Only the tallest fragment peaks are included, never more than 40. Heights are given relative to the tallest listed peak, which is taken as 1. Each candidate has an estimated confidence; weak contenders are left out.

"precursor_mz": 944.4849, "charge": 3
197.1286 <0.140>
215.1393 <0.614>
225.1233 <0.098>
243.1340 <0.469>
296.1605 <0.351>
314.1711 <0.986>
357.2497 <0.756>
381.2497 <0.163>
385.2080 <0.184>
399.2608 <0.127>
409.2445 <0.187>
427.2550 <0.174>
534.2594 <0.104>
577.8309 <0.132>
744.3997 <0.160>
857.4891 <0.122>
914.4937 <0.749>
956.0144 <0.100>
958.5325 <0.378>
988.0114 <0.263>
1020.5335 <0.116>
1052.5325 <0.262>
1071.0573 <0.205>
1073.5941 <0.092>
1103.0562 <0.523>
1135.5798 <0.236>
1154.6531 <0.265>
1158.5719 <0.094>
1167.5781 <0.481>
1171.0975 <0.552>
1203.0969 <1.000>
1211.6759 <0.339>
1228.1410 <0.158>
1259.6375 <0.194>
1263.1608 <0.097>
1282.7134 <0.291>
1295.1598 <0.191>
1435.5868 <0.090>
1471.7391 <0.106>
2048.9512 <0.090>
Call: EIAIAETEM[Oxidation]PGLMAIRDEFAAAQPLK, very likely
PTMs: oxidation on M9 | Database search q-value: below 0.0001 | Protein: Adenosylhomocysteinase (ahcY, Q0KF25) | Location: 25-50 | Organism: Cupriavidus necator | Measured neutral mass: 2830.433 Da
What each peak is: 215.1393 -> a2+ | 225.1233 -> b2-H2O+ | 243.1340 -> b2+ | 296.1605 -> b3-H2O+ | 314.1711 -> b3+ | 357.2497 -> y3+ | 385.2080 -> internal AIAE | 399.2608 -> a4+ | 409.2445 -> b4-H2O+ | 427.2550 -> b4+ | 914.4937 -> y17++ | 956.0144 -> y18-CH4SO++ | 988.0114 -> y18++ | 1020.5335 -> y19-CH4SO++ | 1052.5325 -> y19++ | 1071.0573 -> y20-CH4SO++ | 1103.0562 -> y20++ | 1135.5798 -> y21-CH4SO++ | 1158.5719 -> y21-H2O++ | 1167.5781 -> y21++ | 1171.0975 -> y22-CH4SO++ | 1203.0969 -> y22++ | 1259.6375 -> y23++ | 1263.1608 -> y24-CH4SO++ | 1295.1598 -> y24++

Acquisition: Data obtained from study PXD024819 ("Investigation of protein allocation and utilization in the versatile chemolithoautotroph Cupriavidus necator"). The specimen is from Cupriavidus necator H16. Recorded for this sample: strain: H16 (DSM 428); genome: GCA_000009285.2; material: whole cells; setting: chemostat steady state; medium: minimal medium, ammonium limitation (fructose carbon source); dilution rate: 0.25 per hour. The peptides come from proteins digested with trypsin. Run on Q Exactive HF, fragmented with HCD.